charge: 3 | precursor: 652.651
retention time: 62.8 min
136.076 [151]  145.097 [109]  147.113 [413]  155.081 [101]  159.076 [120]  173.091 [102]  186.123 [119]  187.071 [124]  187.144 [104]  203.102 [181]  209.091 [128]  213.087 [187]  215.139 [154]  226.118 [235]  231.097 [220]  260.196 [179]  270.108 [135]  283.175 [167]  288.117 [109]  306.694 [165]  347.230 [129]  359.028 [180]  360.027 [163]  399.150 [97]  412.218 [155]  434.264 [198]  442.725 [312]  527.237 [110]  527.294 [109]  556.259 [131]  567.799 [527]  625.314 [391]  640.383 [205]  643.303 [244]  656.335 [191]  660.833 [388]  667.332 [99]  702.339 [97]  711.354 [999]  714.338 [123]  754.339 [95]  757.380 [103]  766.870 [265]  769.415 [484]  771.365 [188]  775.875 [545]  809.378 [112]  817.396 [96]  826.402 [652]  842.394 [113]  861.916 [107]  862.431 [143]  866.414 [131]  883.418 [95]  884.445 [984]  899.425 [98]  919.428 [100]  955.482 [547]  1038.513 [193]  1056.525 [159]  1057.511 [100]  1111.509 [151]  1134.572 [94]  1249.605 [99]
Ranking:
  GVSVSSGTGLPDMTGSVYNK: 0.60
  anything else: 0.40
Identified fragments:
ion	m/z
y1	147.113
b3-H2O	226.118
b5-H2O	412.218
Y immonium	136.076
y10	1111.509
y10++	556.259
b9-H2O	714.338
b12	1057.511
y6	667.332
y8	899.425

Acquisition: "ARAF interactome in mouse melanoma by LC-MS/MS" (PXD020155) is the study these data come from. The sample originates from Mus musculus. Enzyme used for proteolysis: trypsin. The instrument in this experiment was Q Exactive HF-X; ions were fragmented by HCD.